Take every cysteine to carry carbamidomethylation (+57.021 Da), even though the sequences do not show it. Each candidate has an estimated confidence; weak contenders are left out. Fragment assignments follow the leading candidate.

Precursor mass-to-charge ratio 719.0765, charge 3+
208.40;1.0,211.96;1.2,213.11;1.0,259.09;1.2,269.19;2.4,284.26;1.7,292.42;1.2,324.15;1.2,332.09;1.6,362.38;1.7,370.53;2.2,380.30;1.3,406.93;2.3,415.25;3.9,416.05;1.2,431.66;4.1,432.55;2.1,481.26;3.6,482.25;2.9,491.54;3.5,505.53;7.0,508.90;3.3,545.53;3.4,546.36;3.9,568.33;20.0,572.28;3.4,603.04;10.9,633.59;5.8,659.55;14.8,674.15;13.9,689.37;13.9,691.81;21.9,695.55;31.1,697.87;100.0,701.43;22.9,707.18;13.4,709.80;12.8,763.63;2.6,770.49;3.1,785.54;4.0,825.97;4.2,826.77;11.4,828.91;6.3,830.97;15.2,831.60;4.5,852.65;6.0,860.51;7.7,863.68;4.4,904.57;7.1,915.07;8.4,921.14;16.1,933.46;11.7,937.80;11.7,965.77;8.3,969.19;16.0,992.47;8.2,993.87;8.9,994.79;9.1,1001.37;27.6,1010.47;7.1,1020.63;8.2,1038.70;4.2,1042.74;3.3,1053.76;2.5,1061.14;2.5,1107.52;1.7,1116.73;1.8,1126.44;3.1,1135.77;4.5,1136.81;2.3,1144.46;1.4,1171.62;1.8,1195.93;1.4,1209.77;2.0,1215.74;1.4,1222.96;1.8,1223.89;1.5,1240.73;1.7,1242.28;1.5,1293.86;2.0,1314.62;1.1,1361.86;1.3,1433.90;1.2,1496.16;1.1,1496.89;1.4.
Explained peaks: y6+ (659.55); y8+ +GK[+8.0142] (852.65); y9+ +W (1038.70); y10+ +P (1135.77); y10++ (568.33); y15++ (825.97); y17++ +GR[+10.0083] (937.80); y18++ +I (993.87); y19++ +P (1042.74); y19+++ (695.55); b5+ (505.53); b7+ +PS (689.37); b9+ +PM[+15.9949] (933.46); b17++ (904.57); b19++ +GK[+8.0142] (1001.37); y11-H2O++ (603.04); b10+ or y9-H2O+ (1020.63); y10+ isotope (1136.81)
Best hit: APIGR[+10.0083]PSPM[+15.9949]SPWGK[+8.0142]PTLGK[+8.0142]K[+8.0142]
ID confidence: 98%
Other contenders: -
Mods: a heavy SILAC label on R5, oxidation on M9, a heavy SILAC label on K14, a heavy SILAC label on K19 and a heavy SILAC label on K20
Theoretical neutral mass: 2154.2073 Da
Error: +0.2 ppm
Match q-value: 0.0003
Protein match: Large ribosomal subunit protein uL2 (rplB, A6QJ89)
Organism: Staphylococcus aureus
Residues whose order the peaks leave open: G4-R5, P6-S7, P8-M9, G13-K14, P15-L17, G18-K19

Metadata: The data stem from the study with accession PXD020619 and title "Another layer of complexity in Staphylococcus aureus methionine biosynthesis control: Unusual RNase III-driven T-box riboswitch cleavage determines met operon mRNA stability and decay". Origin (species): Staphylococcus aureus subsp. aureus str. Newman. The sample: strain: Newman; material: cells; medium: chemically defined medium without methionine; treatment: methionine addition after methionine deprivation; dose: 10 mM methionine. Protein cleavage by trypsin. Fragment masses are of low resolution, good to about 0.5 m/z.